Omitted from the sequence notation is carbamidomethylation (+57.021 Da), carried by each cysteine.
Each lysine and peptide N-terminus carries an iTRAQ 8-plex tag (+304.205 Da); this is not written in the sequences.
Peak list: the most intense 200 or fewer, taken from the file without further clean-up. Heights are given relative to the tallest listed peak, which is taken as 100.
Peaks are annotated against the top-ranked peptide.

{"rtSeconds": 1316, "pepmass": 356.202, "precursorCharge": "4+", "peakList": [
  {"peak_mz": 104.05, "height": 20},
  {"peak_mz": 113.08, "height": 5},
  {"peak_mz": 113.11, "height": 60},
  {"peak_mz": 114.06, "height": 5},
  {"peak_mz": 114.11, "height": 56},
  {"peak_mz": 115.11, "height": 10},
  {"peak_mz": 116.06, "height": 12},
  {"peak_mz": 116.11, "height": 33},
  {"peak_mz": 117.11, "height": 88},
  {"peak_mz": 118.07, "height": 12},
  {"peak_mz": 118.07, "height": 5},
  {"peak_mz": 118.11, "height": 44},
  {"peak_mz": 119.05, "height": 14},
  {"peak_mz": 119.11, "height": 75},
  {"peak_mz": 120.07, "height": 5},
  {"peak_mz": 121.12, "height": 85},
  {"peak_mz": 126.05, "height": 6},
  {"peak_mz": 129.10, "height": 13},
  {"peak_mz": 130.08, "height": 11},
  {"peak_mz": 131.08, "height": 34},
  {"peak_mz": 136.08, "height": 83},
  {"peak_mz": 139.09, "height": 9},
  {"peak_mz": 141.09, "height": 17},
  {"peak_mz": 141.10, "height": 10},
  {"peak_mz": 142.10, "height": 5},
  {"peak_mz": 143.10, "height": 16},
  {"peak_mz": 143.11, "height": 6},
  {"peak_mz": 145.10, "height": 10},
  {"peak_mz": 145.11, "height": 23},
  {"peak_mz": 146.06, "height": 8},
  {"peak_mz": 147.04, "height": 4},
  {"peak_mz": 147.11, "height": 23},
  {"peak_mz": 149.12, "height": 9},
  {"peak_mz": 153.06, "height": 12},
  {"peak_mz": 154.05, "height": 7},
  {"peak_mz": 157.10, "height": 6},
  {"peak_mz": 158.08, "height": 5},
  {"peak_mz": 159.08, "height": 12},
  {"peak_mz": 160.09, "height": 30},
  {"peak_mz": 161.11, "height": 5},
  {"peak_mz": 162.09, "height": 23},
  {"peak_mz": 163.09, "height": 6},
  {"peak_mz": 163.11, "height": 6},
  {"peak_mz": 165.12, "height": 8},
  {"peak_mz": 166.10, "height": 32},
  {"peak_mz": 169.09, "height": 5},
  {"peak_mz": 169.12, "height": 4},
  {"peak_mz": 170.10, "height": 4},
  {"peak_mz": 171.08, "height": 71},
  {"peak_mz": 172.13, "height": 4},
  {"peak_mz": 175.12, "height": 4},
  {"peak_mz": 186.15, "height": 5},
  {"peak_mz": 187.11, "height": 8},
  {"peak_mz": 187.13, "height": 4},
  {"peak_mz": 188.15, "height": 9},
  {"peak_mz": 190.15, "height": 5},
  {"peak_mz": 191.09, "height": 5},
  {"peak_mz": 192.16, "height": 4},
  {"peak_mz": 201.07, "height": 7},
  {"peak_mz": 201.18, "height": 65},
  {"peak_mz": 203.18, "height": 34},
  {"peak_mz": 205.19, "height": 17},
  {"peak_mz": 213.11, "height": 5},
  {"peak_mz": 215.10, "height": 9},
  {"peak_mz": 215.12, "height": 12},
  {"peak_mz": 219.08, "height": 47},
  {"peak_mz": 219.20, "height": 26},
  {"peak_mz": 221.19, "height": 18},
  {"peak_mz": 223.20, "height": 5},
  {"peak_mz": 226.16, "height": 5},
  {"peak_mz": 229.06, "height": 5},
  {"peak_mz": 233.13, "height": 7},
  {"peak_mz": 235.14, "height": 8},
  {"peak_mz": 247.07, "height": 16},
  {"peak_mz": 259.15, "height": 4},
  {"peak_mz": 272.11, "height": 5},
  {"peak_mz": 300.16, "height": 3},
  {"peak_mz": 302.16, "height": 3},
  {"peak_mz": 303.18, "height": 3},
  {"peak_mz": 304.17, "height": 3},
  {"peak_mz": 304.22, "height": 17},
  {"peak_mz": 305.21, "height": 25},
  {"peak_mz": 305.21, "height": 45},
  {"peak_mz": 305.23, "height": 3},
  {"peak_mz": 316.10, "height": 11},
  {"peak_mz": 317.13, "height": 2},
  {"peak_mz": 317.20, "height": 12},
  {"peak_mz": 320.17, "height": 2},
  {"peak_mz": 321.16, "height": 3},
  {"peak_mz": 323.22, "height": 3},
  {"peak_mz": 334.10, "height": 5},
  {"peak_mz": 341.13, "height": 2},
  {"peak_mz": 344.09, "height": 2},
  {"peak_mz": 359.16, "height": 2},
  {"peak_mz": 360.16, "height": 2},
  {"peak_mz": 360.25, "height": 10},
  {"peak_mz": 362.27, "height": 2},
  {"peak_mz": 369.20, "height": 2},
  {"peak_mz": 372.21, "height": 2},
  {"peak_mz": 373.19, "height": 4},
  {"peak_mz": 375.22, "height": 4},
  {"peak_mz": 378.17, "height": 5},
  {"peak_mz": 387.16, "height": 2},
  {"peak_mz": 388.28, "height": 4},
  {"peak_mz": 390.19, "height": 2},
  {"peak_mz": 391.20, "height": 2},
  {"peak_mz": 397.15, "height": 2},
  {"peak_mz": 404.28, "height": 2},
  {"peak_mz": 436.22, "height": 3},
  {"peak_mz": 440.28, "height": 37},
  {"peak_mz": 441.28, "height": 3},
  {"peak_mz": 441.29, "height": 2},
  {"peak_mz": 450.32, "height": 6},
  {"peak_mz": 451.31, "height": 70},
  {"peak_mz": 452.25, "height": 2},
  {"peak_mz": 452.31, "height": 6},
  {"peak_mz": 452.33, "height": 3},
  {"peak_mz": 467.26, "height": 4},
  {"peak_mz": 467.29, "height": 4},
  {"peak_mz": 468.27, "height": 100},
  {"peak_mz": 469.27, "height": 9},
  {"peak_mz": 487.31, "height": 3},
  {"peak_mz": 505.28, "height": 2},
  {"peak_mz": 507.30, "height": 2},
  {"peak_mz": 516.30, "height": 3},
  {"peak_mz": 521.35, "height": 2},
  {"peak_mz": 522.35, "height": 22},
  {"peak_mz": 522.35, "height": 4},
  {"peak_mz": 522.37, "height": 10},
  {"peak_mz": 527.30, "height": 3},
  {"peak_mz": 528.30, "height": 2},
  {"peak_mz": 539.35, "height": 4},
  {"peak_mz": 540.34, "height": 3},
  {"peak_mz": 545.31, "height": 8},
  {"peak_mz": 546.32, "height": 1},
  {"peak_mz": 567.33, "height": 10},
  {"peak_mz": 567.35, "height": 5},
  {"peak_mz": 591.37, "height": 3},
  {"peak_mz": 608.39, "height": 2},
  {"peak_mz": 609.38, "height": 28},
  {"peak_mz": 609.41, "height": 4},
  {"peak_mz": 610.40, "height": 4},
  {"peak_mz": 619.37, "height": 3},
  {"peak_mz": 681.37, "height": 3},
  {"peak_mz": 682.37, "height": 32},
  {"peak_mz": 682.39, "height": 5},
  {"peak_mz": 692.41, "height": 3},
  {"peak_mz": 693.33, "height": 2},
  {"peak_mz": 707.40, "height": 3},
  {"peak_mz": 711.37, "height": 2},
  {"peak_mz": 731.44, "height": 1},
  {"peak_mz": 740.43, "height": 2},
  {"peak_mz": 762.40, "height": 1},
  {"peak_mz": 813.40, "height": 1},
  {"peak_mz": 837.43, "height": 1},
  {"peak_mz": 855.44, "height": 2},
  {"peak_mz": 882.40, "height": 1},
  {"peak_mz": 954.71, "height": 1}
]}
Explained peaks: 451.31 -> y1+, 226.16 -> y1++, 522.35 -> y2+, 609.38 -> y3+, 740.43 -> y4+, 855.44 -> y5+, 468.27 -> b1+, 567.33 -> b2+, 682.37 -> b3+, 813.40 -> b4+, 591.37 -> y3-H2O+, 837.43 -> y5-H2O+, 440.28 -> a1+, 539.35 -> a2+, 316.10 -> internal DMS-H2O, 334.10 -> internal DMS, 104.05 -> M immonium, 136.08 -> Y immonium, 113.11 -> tag reporter, 114.11 -> tag reporter, 115.11 -> tag reporter, 116.11 -> tag reporter, 117.11 -> tag reporter, 118.11 -> tag reporter, 119.11 -> tag reporter, 121.12 -> tag reporter, 469.27 -> b1+ M+1
Potential peptides:
- YVDMSAK (confidence 0.99)
Modifications: only the fixed ones; Elemental formula: C49[13C]14H104N14[15N]2O18S; Monoisotopic mass: 1420.7846 Da; Intensity explained: 43%; Backbone bonds with an ion: 6 of 6; Protein match: ATP synthase peripheral stalk subunit OSCP, mitochondrial (Atp5po, Q9DB20); Location: 193-199; Taxon: Mus musculus

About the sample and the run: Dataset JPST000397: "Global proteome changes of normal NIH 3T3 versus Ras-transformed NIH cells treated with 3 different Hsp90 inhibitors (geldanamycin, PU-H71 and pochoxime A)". Species of origin: Mus musculus. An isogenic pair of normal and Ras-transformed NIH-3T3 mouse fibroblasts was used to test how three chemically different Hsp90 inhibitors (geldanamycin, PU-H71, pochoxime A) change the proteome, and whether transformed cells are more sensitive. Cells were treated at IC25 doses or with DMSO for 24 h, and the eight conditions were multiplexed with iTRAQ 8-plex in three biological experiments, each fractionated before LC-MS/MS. Experimental condition: material: cultured fibroblast cells; time: 24 h treatment; medium: DMEM with 10% fetal bovine serum; mixed in run: normal NIH-3T3 and Ras-transformed NIH-3T3 cells treated with vehicle (DMSO), geldanamycin, PU-H71 or pochoxime A. Proteins were cut into peptides with trypsin. These spectra were measured on TripleTOF 5600.